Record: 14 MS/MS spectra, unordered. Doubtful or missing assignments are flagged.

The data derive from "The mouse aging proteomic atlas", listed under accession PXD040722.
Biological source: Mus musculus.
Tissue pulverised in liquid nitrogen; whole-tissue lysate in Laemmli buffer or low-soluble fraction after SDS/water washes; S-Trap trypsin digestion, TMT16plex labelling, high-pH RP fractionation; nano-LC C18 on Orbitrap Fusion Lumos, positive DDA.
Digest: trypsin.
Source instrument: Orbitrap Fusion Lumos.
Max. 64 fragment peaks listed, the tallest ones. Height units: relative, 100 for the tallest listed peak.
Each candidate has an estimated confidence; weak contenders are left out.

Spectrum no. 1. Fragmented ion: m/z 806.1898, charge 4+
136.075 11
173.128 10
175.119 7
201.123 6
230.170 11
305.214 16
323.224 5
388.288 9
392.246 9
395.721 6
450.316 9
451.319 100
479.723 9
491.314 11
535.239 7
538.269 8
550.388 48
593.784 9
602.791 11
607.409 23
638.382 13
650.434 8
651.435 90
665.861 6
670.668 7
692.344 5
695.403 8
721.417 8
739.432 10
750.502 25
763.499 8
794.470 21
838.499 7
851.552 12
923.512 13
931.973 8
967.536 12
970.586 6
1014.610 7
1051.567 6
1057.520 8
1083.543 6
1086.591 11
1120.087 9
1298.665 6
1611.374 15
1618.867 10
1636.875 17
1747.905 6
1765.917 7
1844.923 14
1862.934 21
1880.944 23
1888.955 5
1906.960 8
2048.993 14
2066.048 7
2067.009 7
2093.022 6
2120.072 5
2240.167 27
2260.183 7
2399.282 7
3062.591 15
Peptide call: (tmtpro)-SVFTVEGAEK(tmtpro)EDEGVYTVTVK(tmtpro) with a sodium ion in place of a proton (+21.982 Da) (unlocalised), probable
Neutral mass: 3220.730 Da
Ion assignments:
136.075 → Imm-Y
173.128 → internal TV-CO
201.123 → internal TV
305.214 → cleaved tag
392.246 → b1
451.319 → y1
491.314 → b2
550.388 → y2
638.382 → b3
651.435 → y3
721.417 → b4-H2O
739.432 → b4
750.502 → y4
838.499 → b5
851.552 → y5
967.536 → b6
1014.610 → y6
1611.374 → prec^2

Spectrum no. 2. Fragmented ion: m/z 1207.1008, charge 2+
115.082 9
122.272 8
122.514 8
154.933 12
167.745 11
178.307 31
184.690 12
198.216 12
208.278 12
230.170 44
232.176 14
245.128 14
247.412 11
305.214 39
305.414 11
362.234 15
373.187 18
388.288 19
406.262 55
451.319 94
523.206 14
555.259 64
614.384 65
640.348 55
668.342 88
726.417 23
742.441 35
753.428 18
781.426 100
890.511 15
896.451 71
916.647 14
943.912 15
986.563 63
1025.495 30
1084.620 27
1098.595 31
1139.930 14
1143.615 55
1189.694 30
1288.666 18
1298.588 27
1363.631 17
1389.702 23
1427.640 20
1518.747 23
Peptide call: [+304.2071]-TC[+45.9877]LLN[+0.9840]ETGDEPFQYK[+304.2071], probable
Neutral mass: 2412.187 Da
Ion assignments:
245.128 → internal PF
305.214 → cleaved tag
373.187 → internal PFQ
406.262 → b1
451.319 → y1
555.259 → b2
614.384 → y2
640.348 → a3
668.342 → b3
742.441 → y3
753.428 → a4
781.426 → b4
896.451 → b5
986.563 → y5
1025.495 → b6
1298.588 → b9
1427.640 → b10

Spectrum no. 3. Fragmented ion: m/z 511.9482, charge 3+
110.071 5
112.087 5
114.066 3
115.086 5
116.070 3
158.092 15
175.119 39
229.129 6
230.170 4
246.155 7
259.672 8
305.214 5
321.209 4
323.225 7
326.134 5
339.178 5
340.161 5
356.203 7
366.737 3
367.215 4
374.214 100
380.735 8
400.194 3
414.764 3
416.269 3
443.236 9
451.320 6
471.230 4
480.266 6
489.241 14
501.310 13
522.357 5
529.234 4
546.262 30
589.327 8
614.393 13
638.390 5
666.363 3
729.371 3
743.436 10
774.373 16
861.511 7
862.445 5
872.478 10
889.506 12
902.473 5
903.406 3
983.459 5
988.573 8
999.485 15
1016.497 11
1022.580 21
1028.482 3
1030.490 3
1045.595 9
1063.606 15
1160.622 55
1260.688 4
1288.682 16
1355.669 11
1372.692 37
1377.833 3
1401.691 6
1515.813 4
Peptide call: (tmtpro)-GRLEEVGN(deam)QAR, secure
Chemical formula: C57[13C]7H109N19[15N]2O22; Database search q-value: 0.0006; Neutral mass: 1532.823 Da
Ion assignments:
112.087 → Imm-R-NH3
158.092 → y1-NH3
175.119 → y1
229.129 → y2-NH3
246.155 → y2
259.672 → b2^2
305.214 → cleaved tag
356.203 → y3-H2O
374.214 → y3
380.735 → b4^2
471.230 → y4-H2O
489.241 → y4
501.310 → b2-NH3
529.234 → y5-NH3
546.262 → y5
614.393 → b3-NH3
743.436 → b4-NH3
774.373 → y7
861.511 → a5
872.478 → b5-NH3
889.506 → b5
988.573 → b6
1016.497 → y9
1045.595 → b7
1160.622 → b8
1260.688 → a9
1288.682 → b9

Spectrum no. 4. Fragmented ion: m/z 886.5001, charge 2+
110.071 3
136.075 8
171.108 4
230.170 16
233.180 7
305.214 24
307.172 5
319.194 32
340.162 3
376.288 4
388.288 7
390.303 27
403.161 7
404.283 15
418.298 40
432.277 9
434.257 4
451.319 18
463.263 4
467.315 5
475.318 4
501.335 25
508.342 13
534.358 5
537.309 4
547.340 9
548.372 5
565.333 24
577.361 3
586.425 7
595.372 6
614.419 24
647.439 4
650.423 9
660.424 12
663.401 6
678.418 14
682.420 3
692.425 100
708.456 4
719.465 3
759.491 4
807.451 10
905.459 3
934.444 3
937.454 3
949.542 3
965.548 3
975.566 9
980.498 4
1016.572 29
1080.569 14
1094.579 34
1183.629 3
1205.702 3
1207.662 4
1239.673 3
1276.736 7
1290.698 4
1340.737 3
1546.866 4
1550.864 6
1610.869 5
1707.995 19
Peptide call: (tmtpro)-IM(ox)LPW(kyn)DPSGK(tmtpro), probable
Chemical formula: C68[13C]14H132N14[15N]4O22S; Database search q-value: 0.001; Neutral mass: 1770.986 Da
Ion assignments:
305.214 → cleaved tag
390.303 → a1
403.161 → internal PW(kyn)D
418.298 → b1
451.319 → y1
501.335 → b2-CH4SO
508.342 → y2
565.333 → b2
577.361 → y3-H2O
595.372 → y3
614.419 → b3-CH4SO
650.423 → a3
678.418 → b3
692.425 → y4
807.451 → y5
965.548 → b5
980.498 → y6-NH3
1016.572 → b6-CH4SO
1080.569 → b6
1094.579 → y7
1207.662 → y8
1290.698 → y9-CH4SO

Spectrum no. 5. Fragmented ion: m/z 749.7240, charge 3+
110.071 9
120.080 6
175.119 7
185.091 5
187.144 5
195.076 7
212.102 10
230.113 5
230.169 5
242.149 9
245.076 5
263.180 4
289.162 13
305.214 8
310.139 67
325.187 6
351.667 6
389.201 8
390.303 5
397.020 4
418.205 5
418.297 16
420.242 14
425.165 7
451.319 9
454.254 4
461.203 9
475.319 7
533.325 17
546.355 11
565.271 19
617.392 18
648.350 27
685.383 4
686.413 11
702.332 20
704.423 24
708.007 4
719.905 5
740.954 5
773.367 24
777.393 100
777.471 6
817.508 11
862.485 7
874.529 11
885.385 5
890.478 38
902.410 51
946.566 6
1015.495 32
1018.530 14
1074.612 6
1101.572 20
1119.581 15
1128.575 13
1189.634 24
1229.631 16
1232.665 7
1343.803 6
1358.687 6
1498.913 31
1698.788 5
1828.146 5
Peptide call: (tmtpro)-DLN(deam)ELQTLIEAHFENR, secure
Chemical formula: C92[13C]7H156N24[15N]2O33; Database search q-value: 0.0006; Neutral mass: 2246.150 Da
Ion assignments:
110.071 → Imm-H
120.080 → Imm-F
175.119 → y1
212.102 → internal QT-H2O
230.113 → internal QT
242.149 → internal LQ
245.076 → internal N(deam)E
289.162 → y2
305.214 → cleaved tag
351.667 → y5^2
418.205 → y3
420.242 → b1
533.325 → b2
565.271 → y4
648.350 → b3
702.332 → y5
773.367 → y6
777.393 → b4
862.485 → a5
885.385 → y7-NH3
890.478 → b5
902.410 → y7
1015.495 → y8
1018.530 → b6
1101.572 → b7-H2O
1119.581 → b7
1128.575 → y9
1229.631 → y10
1232.665 → b8

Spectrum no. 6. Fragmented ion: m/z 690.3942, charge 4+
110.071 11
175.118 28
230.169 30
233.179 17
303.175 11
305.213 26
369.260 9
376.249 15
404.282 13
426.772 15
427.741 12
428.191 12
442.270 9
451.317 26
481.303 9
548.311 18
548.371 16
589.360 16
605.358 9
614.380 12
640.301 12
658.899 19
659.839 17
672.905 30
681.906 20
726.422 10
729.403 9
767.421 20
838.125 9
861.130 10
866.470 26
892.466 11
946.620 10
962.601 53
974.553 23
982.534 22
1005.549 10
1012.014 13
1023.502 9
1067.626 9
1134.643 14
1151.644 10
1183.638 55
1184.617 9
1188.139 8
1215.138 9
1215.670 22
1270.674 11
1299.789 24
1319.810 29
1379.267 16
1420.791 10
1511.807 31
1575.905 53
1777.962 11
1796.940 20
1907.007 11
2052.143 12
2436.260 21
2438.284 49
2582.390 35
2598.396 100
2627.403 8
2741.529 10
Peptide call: (tmtpro)-K(tmtpro)DESN(deam)SIQLGDLAGNK(tmtpro)R, secure
Chemical formula: C99[13C]21H203N27[15N]6O39; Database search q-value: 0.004; Neutral mass: 2757.548 Da
Ion assignments:
175.118 → y1
305.213 → cleaved tag
369.260 → b1^2
426.772 → b2^2
962.601 → y6
1134.643 → y8
1183.638 → b5
1270.674 → b6
1511.807 → b8
1575.905 → y12
1777.962 → y14
1796.940 → b11
1907.007 → y15

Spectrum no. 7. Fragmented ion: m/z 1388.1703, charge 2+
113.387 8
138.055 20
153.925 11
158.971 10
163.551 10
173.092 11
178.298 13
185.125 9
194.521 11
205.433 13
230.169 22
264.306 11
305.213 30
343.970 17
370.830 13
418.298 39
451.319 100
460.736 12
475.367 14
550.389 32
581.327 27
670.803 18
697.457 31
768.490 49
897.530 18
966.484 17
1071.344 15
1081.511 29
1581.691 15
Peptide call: [+304.2071]-LM[+31.9898]AGQEDSNGC[+45.9877]INYEAFVK[+304.2071], uncertain
Neutral mass: 2774.326 Da
Ion assignments:
305.213 → cleaved tag
418.298 → b1
451.319 → y1
550.389 → y2
581.327 → b2
697.457 → y3
768.490 → y4
897.530 → y5
966.484 → b6
1081.511 → b7

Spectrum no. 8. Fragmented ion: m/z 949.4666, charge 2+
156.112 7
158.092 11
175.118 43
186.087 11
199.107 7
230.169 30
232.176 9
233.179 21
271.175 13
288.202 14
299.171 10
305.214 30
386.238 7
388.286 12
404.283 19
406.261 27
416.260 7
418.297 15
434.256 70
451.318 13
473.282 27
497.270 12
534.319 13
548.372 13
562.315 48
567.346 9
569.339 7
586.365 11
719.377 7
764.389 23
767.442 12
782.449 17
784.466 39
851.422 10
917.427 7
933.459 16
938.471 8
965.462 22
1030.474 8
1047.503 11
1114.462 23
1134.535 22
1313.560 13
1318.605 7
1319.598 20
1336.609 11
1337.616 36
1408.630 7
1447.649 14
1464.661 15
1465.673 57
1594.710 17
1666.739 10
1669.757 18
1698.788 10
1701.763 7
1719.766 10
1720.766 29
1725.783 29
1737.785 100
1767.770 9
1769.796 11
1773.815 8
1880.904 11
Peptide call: [+304.2071]-EQW[+15.9949]SNC[+45.9877]PTIGQIR, uncertain
Neutral mass: 1896.919 Da
Ion assignments:
158.092 → y1-NH3
175.118 → y1
186.087 → internal GQ
199.107 → internal PT
271.175 → y2-NH3
288.202 → y2
299.171 → internal IGQ
305.214 → cleaved tag
406.261 → a1
416.260 → y3
434.256 → b1
473.282 → y4
497.270 → internal PTIGQ
534.319 → a2
562.315 → b2
569.339 → y5-NH3
586.365 → y5
764.389 → b3
767.442 → y7-NH3
784.466 → y7
851.422 → b4
933.459 → y8
965.462 → b5
1030.474 → y9-NH3
1047.503 → y9
1114.462 → b6
1134.535 → y10
1318.605 → y11-H2O
1336.609 → y11
1447.649 → y12-NH3
1464.661 → y12

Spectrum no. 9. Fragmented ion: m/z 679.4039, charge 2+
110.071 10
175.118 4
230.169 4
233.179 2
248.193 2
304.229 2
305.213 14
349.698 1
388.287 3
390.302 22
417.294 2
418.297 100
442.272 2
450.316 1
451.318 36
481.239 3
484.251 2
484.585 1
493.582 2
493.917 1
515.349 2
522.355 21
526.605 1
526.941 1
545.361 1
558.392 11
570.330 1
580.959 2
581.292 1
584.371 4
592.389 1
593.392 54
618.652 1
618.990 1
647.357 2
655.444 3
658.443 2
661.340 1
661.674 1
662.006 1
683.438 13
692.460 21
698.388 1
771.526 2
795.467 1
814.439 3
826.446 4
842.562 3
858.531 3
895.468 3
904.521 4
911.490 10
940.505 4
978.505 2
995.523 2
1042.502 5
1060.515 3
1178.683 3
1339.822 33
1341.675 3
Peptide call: [+304.2071]-LPC[+47.9847]VAAK[+304.2071], uncertain
Neutral mass: 1356.793 Da
Ion assignments:
305.213 → cleaved tag
390.302 → a1
418.297 → b1
451.318 → y1
515.349 → b2
522.355 → y2
593.392 → y3
692.460 → y4
940.505 → y6

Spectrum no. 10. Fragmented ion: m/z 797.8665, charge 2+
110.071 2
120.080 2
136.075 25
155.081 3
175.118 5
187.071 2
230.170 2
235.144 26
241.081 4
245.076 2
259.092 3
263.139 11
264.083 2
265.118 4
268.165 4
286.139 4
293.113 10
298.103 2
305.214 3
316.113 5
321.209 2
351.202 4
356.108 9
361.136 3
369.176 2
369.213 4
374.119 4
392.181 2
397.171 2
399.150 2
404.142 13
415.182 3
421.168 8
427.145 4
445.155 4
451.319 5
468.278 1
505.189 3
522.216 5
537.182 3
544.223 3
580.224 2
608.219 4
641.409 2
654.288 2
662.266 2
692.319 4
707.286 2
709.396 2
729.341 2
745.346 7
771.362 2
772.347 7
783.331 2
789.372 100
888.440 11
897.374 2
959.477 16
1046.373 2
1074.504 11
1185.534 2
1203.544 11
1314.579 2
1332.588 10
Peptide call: VYEEDAVPGLTPC[+45.9877]R, probable
Neutral mass: 1593.718 Da
Ion assignments:
136.075 → Imm-Y
155.081 → internal PG
175.118 → y1
187.071 → internal DA
235.144 → a2
241.081 → internal EE-H2O
245.076 → internal ED
259.092 → internal EE
263.139 → b2
265.118 → internal YE-CO
268.165 → internal AVP
286.139 → internal DAV
293.113 → internal YE
298.103 → internal EDA-H2O
316.113 → internal EDA
356.108 → internal EED-H2O
369.213 → internal PGLT
374.119 → internal EED
392.181 → b3
404.142 → y3-NH3
415.182 → internal EDAV
421.168 → y3
445.155 → internal EEDA
505.189 → y4-NH3
522.216 → y4
537.182 → internal YEED
692.319 → y6
707.286 → b6
771.362 → y7-H2O
772.347 → y7-NH3
789.372 → y7
888.440 → y8
959.477 → y9
1074.504 → y10
1185.534 → y11-H2O
1203.544 → y11
1314.579 → y12-H2O
1332.588 → y12

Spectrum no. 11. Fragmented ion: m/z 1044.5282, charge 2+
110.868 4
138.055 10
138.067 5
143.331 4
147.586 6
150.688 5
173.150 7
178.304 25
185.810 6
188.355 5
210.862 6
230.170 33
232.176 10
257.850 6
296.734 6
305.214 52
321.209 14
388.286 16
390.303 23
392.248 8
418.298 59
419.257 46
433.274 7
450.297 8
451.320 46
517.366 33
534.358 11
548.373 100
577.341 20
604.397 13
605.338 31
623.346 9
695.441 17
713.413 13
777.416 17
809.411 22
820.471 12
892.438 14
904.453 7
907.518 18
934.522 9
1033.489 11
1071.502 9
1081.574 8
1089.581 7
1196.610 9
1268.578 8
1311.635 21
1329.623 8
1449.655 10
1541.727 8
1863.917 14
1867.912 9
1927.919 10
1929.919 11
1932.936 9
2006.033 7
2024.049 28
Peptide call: (tmtpro)-LVSSENFDDYM(diox)K(tmtpro), probable
Chemical formula: C79[13C]14H144N16[15N]4O31S; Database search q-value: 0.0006; Neutral mass: 2087.042 Da
Ion assignments:
305.214 → cleaved tag
390.303 → a1
418.298 → b1
451.320 → y1
517.366 → b2
604.397 → b3
777.416 → y3
820.471 → b5
892.438 → y4
934.522 → b6
1081.574 → b7
1196.610 → b8
1268.578 → y7
1311.635 → b9

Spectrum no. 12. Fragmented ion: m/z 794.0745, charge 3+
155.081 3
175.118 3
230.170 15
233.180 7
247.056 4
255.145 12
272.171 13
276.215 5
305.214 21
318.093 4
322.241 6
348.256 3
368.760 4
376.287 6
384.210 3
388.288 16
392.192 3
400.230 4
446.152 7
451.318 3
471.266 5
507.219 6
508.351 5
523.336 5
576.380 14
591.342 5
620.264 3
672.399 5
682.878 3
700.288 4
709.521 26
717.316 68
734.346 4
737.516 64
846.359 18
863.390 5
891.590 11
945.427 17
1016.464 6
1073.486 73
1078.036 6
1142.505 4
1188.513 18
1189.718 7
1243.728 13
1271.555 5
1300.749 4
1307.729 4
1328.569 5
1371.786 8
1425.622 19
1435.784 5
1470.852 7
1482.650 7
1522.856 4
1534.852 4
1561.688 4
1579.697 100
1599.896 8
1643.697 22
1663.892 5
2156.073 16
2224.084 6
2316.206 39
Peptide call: [+304.2071]-K[+304.2071]PGPGM[+15.9949]N[+0.9840]GAVEPC[+45.9877]AQPR, favoured; [+304.2071]-K[+304.2071]PGP[+15.9949]GMN[+0.9840]GAVEPC[+45.9877]AQPR, outside chance
Localization is not certain.
Neutral mass: 2379.202 Da
Ion assignments under the best match:
155.081 → internal PG
175.118 → y1
247.056 → internal PC[+45.9877]
255.145 → y2-NH3
272.171 → y2
305.214 → cleaved tag
318.093 → internal PC[+45.9877]A
400.230 → y3
446.152 → internal PC[+45.9877]AQ
471.266 → y4
523.336 → b5^2
620.264 → y5
682.878 → b8^2
700.288 → y6-NH3
709.521 → a1
717.316 → y6
737.516 → b1
846.359 → y7
891.590 → b3
945.427 → y8
1016.464 → y9
1073.486 → y10
1188.513 → y11
1243.728 → b7-CH4SO
1271.555 → y12-CH4SO
1300.749 → b8-CH4SO
1307.729 → b7
1328.569 → y13-CH4SO
1371.786 → b9-CH4SO
1425.622 → y14-CH4SO
1435.784 → b9
1470.852 → b10-CH4SO
1482.650 → y15-CH4SO
1534.852 → b10
1579.697 → y16-CH4SO
1599.896 → b11-CH4SO
1643.697 → y16
1663.892 → b11

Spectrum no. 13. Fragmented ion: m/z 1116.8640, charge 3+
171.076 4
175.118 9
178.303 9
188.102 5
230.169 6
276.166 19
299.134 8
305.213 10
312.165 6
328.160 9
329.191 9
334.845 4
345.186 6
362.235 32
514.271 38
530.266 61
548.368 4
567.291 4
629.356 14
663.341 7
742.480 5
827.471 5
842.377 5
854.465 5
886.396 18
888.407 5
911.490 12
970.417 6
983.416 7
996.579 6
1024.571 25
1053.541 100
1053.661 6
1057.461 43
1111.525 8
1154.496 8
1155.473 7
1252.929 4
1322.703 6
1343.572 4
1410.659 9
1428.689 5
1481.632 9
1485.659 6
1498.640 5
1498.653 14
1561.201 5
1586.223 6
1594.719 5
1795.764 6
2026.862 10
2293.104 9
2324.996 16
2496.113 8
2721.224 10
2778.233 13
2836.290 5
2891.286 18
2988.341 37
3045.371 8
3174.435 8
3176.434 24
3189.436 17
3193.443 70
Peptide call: (tmtpro)-GPP(ox)GPQGLP(ox)GQP(ox)GTAGEP(ox)GRDGNPGSDGQP(ox)GR, outside chance; (tmtpro)-GPP(ox)GPQGLP(ox)GQP(ox)GTAGEP(ox)GRDGNP(ox)GSDGQPGR, outside chance
Localization is not certain.
Neutral mass: 3347.570 Da
Ion assignments under the best match:
175.118 → y1
299.134 → internal P(ox)GQ
305.213 → cleaved tag
328.160 → y3-NH3
345.186 → y3
362.235 → b1
530.266 → y5
629.356 → b4
854.465 → b6
886.396 → y9
911.490 → b7
983.416 → y10-NH3
996.579 → a8
1024.571 → b8
1057.461 → y11
1322.703 → b11
1481.632 → y15-NH3
1485.659 → y31-NH3^2
1498.653 → y15
2026.862 → y21
2324.996 → y24
3174.435 → b31

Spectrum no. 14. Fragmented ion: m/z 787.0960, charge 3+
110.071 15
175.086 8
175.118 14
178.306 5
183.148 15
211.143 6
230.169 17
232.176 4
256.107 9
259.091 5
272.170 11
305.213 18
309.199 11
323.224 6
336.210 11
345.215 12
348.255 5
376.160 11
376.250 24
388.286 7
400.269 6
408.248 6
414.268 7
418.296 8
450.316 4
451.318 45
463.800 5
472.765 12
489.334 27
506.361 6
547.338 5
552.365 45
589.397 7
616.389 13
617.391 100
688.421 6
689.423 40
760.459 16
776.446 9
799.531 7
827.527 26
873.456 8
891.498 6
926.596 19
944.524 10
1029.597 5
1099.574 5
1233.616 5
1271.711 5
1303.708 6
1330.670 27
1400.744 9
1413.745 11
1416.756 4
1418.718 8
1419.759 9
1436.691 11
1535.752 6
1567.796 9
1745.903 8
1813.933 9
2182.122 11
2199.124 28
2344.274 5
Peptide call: (tmtpro)-LETGAPRPPATVTNAVSW(diox)R, uncertain
Neutral mass: 2358.266 Da
Ion assignments:
175.118 → y1
305.213 → cleaved tag
376.160 → y2-NH3
418.296 → b1
547.338 → b2
776.446 → b5
1029.597 → b7
1233.616 → y11
1330.670 → y12